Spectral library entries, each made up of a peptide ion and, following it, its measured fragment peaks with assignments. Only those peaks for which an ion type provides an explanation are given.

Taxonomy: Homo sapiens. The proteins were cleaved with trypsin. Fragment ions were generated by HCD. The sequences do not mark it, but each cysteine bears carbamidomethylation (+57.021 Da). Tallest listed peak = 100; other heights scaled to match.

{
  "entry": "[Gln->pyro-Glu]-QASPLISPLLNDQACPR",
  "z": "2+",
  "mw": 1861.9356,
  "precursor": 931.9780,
  "moz": [183.150, 201.124, 211.145, 272.172, 298.176, 339.167, 349.151, 367.162, 411.260, 432.201, 452.250, 480.244, 565.333, 593.335, 631.301, 680.363, 860.370, 973.448, 1183.592, 1270.626, 1383.720],
  "h": [20, 5, 12, 17, 7, 12, 17, 58, 16, 6, 60, 57, 5, 12, 20, 14, 17, 12, 68, 100, 17],
  "label": ["PL-CO internal", "IS internal", "PL internal", "y2", "SPL internal", "a4", "b4-H2O", "b4", "SPLI internal", "y3", "a5", "b5", "a6", "b6", "y5", "b7", "y7", "y8", "y10", "y11", "y12"]
}
Probability correct: 99%

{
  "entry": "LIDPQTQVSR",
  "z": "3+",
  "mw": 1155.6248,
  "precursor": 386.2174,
  "moz": [175.120, 185.093, 199.181, 212.104, 213.088, 226.120, 227.175, 230.114, 236.138, 245.125, 262.152, 341.147, 342.207, 361.220, 399.218, 472.254, 489.280, 590.329, 700.378, 797.434],
  "h": [46, 26, 79, 12, 15, 25, 21, 39, 11, 14, 48, 14, 33, 100, 63, 30, 57, 59, 17, 11],
  "label": ["y1", "DP-CO internal", "a2", "QT-H2O internal", "DP internal", "PQ internal", "b2", "QT internal", "y4-H2O^2+", "y2-NH3", "y2", "DPQ internal", "b3", "y3", "y7-H2O^2+", "y4-NH3", "y4", "y5", "y6-H2O", "y7-H2O"]
}
Probability correct: 99%

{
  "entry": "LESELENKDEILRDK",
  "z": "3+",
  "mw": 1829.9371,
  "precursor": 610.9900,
  "moz": [129.103, 130.087, 147.113, 215.139, 243.134, 312.156, 330.167, 418.242, 531.327, 773.447, 794.920, 888.481],
  "h": [29, 10, 18, 100, 52, 52, 59, 10, 14, 13, 16, 25],
  "label": ["y1-H2O", "y1-NH3", "y1", "a2", "b2", "b3-H2O", "b3", "y3", "y4", "y6", "y13^2+", "y7"]
}
Probability correct: 99%

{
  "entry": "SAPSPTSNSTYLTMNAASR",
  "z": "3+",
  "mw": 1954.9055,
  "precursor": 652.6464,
  "moz": [104.054, 131.082, 136.076, 157.098, 159.077, 167.082, 175.119, 185.092, 262.151, 333.188, 404.225, 518.269, 649.310, 750.357, 863.442, 912.406, 930.416, 1026.504, 1075.471],
  "h": [11, 21, 84, 14, 19, 5, 10, 21, 7, 20, 17, 60, 50, 100, 46, 8, 4, 19, 7],
  "label": ["immonium M", "a2", "immonium Y", "PS-CO internal", "b2", "PS-H2O internal", "y1", "PS internal", "y2", "y3", "y4", "y5", "y6", "y7", "y8", "b10-H2O", "b10", "y9", "b11-H2O"]
}
Probability correct: 99%

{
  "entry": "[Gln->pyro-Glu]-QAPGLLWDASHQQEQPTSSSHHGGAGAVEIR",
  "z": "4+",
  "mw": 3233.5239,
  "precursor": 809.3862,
  "moz": [155.081, 175.119, 268.166, 280.129, 288.203, 337.151, 381.249, 422.239, 450.234, 483.757, 552.289, 733.362, 767.366, 772.431, 772.883, 781.886, 829.387, 829.453, 836.908, 837.405, 891.411, 910.435, 965.958, 966.514, 974.472],
  "h": [44, 55, 55, 26, 52, 100, 20, 71, 67, 28, 18, 12, 11, 22, 12, 86, 14, 98, 12, 28, 36, 14, 13, 54, 12],
  "label": ["a2", "y1", "PGL internal", "b3", "y2", "b4", "PGLL internal", "a5", "b5", "y10^2+", "y11^2+", "y15^2+", "y22^3+", "y8", "y16-H2O^2+", "y16^2+", "y24^3+", "y9", "y17-H2O^2+", "y17-NH3^2+", "y25^3+", "y18^2+", "y19-NH3^2+", "y10", "y19^2+"]
}
Probability correct: 99%

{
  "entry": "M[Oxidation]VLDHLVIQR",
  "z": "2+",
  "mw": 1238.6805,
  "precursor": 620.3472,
  "moz": [110.072, 175.119, 183.113, 219.117, 247.111, 296.198, 303.177, 360.195, 366.176, 416.263, 515.331, 628.413, 765.473, 880.502, 993.584],
  "h": [60, 55, 20, 100, 37, 8, 19, 28, 16, 27, 48, 44, 64, 62, 53],
  "label": ["immonium H", "y1", "b2-CH4SO", "a2", "b2", "b3-CH4SO", "y2", "b3", "LDH internal", "y3", "y4", "y5", "y6", "y7", "y8"]
}
Probability correct: 99%